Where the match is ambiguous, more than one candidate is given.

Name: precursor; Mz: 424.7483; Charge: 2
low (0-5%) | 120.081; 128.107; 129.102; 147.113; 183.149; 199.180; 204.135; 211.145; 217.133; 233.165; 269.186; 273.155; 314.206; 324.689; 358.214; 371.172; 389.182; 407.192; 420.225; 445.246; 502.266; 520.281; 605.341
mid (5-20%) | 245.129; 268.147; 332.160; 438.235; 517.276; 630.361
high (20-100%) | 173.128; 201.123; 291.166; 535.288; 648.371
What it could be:
1. SLLPFSGK (prob. 99%)
Modifications: none
Molecular formula: C40H65N9O11
Matched intensity: 96%
Protein: Aminoglycoside phosphotransferase domain-containing protein (Amuc_0030, B2UL88)
Organism: Akkermansia muciniphila
Observed mass: 847.482 Da
Residues the ladder does not order: S1-L2
Annotated peaks: {"535.288": "y5", "173.128": "a2", "201.123": "b2", "648.371": "y6", "291.166": "y3", "438.235": "y4", "268.147": "y5++", "517.276": "y5-H2O", "630.361": "y6-H2O", "332.160": "PFS internal", "245.129": "PF internal", "217.133": "PF-CO internal", "324.689": "y6++", "204.135": "y2", "389.182": "PFSG internal", "314.206": "b3", "120.081": "imm(F)", "129.102": "y1-H2O", "445.246": "LPFS internal", "147.113": "y1", "211.145": "LP internal", "273.155": "y3-H2O", "183.149": "LP-CO internal", "420.225": "y4-H2O", "358.214": "LPF internal"}

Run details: The biological source of the sample is Akkermansia muciniphila ATCC BAA-835. Experimental condition: strain: MucT (ATCC BAA-835); material: cells; medium: basal medium; treatment: vehicle control; time: 12 h. Digestion enzyme: trypsin. Instrument: Orbitrap Exploris 480, HCD.